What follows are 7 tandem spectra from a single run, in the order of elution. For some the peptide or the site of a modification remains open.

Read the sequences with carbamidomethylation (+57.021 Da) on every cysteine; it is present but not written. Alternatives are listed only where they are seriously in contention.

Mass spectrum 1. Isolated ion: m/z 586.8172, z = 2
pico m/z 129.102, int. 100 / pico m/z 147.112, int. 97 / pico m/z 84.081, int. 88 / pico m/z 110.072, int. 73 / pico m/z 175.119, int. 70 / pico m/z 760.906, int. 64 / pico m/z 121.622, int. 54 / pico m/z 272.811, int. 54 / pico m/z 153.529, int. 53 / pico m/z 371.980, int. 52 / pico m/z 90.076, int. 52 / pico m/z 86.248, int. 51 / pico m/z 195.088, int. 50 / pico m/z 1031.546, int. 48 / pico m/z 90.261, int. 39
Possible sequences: no confident match
Measured neutral mass: 1171.620 Da

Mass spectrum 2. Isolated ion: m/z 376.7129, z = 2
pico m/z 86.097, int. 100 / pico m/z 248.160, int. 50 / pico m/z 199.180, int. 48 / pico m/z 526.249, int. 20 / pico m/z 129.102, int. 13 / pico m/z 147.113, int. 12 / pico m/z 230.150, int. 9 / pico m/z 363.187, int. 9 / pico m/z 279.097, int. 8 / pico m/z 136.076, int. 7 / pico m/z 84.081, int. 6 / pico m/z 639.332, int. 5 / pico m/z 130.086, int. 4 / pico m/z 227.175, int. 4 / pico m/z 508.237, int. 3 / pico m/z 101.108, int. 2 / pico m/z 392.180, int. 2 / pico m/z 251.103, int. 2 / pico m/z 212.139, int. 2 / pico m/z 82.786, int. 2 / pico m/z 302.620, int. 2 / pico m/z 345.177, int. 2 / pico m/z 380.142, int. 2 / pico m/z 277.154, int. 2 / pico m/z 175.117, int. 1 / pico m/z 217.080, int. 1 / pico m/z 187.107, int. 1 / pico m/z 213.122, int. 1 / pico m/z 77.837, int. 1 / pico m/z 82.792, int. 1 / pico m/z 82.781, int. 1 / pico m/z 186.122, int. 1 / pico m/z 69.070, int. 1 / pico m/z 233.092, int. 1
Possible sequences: unidentified
Measured neutral mass: 751.411 Da

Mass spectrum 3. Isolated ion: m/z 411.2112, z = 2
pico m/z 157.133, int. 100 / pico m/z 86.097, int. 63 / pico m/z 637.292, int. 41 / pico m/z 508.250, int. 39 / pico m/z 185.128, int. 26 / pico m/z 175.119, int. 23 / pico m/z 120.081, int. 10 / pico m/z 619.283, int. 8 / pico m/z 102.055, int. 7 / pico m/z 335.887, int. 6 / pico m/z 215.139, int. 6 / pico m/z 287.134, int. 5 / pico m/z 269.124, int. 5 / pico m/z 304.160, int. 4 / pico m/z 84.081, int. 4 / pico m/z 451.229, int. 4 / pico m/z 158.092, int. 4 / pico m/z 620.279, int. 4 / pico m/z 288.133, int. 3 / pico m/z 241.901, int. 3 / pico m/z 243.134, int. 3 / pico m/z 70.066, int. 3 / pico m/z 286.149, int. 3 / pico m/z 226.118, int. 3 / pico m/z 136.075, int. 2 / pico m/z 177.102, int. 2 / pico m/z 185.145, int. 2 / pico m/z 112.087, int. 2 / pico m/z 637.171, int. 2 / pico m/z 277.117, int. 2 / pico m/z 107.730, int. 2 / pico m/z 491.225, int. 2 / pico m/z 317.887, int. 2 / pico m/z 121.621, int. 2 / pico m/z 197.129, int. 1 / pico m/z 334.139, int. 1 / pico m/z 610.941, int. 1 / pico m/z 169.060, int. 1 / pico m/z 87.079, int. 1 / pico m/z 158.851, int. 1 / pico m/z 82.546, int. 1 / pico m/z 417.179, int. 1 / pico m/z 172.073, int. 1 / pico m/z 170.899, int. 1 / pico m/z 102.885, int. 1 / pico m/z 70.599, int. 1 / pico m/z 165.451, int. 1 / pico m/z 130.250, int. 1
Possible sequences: unassigned
Measured neutral mass: 820.408 Da

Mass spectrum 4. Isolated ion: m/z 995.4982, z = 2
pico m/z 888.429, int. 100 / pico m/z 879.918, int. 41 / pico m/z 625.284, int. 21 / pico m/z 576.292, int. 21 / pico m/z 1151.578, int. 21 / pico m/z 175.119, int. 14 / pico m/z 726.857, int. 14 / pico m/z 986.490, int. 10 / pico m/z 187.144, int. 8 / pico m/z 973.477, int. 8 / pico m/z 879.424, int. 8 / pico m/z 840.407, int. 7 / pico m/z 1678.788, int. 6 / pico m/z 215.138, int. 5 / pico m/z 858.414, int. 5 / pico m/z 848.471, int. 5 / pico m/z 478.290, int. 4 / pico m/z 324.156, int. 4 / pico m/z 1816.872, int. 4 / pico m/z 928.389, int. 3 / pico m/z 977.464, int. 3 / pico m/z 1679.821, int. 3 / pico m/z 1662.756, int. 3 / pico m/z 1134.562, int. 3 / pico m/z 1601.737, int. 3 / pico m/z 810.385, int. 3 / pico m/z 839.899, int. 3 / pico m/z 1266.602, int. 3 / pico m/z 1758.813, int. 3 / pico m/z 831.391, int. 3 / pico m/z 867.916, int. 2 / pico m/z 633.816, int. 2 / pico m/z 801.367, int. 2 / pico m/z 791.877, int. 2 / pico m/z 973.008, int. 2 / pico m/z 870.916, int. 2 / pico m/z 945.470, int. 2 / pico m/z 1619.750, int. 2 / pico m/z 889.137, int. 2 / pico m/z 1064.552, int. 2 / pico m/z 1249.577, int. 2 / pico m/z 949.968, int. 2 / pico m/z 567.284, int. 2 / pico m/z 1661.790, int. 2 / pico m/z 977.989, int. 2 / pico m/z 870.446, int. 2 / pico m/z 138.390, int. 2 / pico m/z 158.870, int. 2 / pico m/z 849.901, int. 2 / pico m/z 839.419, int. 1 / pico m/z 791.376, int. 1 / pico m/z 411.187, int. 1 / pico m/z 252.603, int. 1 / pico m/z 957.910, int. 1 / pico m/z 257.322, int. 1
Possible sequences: no peptide assigned
Measured neutral mass: 1988.982 Da

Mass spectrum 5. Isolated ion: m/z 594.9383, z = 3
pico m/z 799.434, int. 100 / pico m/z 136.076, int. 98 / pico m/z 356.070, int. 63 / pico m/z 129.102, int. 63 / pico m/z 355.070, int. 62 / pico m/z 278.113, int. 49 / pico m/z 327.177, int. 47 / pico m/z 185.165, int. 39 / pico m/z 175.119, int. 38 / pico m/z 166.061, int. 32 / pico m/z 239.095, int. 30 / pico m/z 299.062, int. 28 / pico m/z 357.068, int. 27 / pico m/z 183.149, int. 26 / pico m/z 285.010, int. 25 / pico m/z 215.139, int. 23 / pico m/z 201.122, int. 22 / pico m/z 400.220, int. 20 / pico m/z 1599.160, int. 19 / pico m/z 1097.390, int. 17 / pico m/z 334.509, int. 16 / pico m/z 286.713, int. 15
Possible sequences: unassigned
Measured neutral mass: 1781.793 Da

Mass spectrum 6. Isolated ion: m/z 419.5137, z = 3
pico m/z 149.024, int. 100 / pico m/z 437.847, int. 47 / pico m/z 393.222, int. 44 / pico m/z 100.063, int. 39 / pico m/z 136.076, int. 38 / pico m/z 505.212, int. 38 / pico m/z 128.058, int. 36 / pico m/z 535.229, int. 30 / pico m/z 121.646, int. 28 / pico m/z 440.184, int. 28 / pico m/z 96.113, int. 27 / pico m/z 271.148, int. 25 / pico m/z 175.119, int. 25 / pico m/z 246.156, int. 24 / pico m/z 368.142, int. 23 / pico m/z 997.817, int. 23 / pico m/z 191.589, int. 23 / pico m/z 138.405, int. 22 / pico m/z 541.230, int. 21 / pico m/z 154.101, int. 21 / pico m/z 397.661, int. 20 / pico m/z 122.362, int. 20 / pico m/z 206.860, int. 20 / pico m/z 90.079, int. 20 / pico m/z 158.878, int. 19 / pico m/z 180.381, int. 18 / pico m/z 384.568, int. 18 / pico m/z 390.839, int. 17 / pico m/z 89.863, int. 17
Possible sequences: unknown
Measured neutral mass: 1255.519 Da

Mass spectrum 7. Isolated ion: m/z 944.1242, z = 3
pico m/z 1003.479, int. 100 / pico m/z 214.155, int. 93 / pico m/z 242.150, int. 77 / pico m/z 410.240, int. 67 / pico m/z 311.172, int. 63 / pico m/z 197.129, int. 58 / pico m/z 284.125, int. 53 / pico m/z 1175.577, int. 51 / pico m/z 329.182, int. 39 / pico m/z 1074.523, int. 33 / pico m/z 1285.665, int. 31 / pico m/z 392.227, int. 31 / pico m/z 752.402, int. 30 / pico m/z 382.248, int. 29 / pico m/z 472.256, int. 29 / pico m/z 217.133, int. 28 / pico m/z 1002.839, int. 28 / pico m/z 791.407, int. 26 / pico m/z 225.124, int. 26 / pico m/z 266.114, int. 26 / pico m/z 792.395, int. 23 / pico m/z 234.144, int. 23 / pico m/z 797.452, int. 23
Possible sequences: not identified
Measured neutral mass: 2829.351 Da

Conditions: Material from Aspergillus brasiliensis CBS 101740 was analysed. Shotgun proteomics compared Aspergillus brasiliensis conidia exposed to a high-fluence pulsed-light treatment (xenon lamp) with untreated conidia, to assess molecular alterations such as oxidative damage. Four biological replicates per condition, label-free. Proteins briefly migrated in SDS-PAGE, excised as a single band, cysteines alkylated, trypsin digested; label-free LC-MS/MS on a Q Exactive HF. Recorded for this sample: strain: CBS 101740; material: conidia; treatment: pulsed light; dose: 1.24 J/cm2. Protein digestion was performed with trypsin. The instrument used was Q Exactive HF.